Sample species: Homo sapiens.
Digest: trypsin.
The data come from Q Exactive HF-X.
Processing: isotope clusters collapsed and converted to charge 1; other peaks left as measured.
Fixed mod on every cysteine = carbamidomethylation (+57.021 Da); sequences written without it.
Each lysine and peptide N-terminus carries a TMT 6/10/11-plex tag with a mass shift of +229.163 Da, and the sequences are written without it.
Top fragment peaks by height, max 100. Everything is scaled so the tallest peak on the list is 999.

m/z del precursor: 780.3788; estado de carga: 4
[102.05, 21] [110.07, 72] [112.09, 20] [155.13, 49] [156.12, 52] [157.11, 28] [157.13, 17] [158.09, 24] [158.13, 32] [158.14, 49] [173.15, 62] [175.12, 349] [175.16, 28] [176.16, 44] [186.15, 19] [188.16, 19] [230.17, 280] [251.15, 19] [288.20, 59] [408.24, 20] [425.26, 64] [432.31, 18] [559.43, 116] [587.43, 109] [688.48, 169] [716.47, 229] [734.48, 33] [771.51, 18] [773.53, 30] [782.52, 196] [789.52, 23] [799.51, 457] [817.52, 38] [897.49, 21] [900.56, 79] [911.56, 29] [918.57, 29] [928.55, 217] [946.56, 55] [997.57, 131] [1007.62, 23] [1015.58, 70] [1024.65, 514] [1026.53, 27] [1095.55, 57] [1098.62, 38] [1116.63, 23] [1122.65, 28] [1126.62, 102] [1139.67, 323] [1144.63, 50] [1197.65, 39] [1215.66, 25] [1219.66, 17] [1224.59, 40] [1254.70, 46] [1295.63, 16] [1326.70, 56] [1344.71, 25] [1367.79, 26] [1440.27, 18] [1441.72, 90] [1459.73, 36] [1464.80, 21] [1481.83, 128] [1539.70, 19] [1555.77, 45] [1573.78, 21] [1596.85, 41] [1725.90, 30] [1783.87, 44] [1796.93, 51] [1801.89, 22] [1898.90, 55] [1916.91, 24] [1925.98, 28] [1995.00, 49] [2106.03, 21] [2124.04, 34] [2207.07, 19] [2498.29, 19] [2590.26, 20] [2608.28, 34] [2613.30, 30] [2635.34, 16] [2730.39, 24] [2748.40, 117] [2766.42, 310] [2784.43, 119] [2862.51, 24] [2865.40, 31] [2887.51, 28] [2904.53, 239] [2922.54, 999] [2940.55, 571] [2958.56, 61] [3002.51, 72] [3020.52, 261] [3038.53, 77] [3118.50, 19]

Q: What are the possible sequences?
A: KET(+79.97)ES(+79.97)EAEDNLDDLEKHLR (99%)

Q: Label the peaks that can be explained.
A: 102.05 imm(E), 110.07 imm(H), 112.09 imm(R-NH3), 157.11 y1-H2O+, 158.09 y1-NH3+, 175.12 y1+, 230.17 whole tag, 251.15 int(HL), 288.20 y2+, 408.24 y3-NH3+, 425.26 y3+, 559.43 a1+, 587.43 b1+, 688.48 a2+, 716.47 b2+, 782.52 y4+, 799.51 b3-H3PO4+, 897.49 b3+, 911.56 y5+, 928.55 b4-H3PO4+, 1007.62 y6-NH3+, 1024.65 y6+, 1026.53 b4+, 1095.55 b5-H3PO4+, 1122.65 y7-NH3+, 1139.67 y7+, 1224.59 b6-H3PO4+, 1254.70 y8+, 1295.63 b7-H3PO4+, 1367.79 y9+, 1464.80 y10-NH3+, 1481.83 y10+, 1539.70 b9-H3PO4+, 1596.85 y11+, 1725.90 y12+, 1796.93 y13+, 1925.98 y14+, 1995.00 y15-H3PO4+, 2124.04 y16-H3PO4+, 3118.50 prec+

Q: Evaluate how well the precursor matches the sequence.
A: Calc. m/z 780.3792, error -0.5 ppm.

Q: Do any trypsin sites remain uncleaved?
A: 2 in total, after K1 and K16.

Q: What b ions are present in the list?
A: b1, b2, b3 and b4.